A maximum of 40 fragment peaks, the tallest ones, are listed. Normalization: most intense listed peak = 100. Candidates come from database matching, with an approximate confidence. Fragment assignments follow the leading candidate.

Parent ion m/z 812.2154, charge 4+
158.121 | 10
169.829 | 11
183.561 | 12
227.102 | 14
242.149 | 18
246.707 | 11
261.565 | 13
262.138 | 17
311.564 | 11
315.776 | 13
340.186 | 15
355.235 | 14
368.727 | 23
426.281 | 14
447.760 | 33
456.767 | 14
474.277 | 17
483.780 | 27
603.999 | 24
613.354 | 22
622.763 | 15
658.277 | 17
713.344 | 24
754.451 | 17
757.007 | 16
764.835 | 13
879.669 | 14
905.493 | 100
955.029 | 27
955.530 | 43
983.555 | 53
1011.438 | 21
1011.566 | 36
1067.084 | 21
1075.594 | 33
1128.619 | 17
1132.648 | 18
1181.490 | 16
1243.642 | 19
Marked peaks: y9 1128.619, y10 1243.642, y15++ 905.493, y15+++ 603.999, y16++ 955.029, y17++ 1011.566, y18++ 1075.594, b4 426.281, b8 754.451, b10++ 456.767, b11 983.555, y18-NH3++ 1067.084, b8-H2O++ 368.727, b10-H2O++ 447.760, b11-NH3++ 483.780, internal-PE 227.102, internal-IQ 242.149, internal-PEI 340.186, internal-IQI 355.235, y16++ isotope 955.530
Possible identities:
1) RVAVIGTGASAIQIVPEIVKDVAELHLYQR: 90%
Modified residues: none; Chemical formula: C146H245N41O42; Theoretical neutral mass: 3244.8296 Da; Mass error: +0.9 ppm; Explained intensity: 66%; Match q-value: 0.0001

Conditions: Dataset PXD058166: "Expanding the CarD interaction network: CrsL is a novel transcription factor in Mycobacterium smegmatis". The sample originates from Mycolicibacterium smegmatis. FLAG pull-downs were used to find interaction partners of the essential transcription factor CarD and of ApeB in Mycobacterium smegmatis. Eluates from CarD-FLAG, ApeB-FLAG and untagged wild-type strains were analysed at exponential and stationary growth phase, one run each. The sample: material: cells; genotype: ApeB-FLAG; treatment: anhydrotetracycline induction; dose: 10 ng/mL anhydrotetracycline; time: stationary phase (24 h); medium: Middlebrook 7H9 with 0.2% glycerol and 0.05% Tween 80; extract: anti-FLAG immunoprecipitation eluate. Digestion protease: trypsin. Instrument used: Orbitrap Fusion Lumos. Fragmentation used: HCD.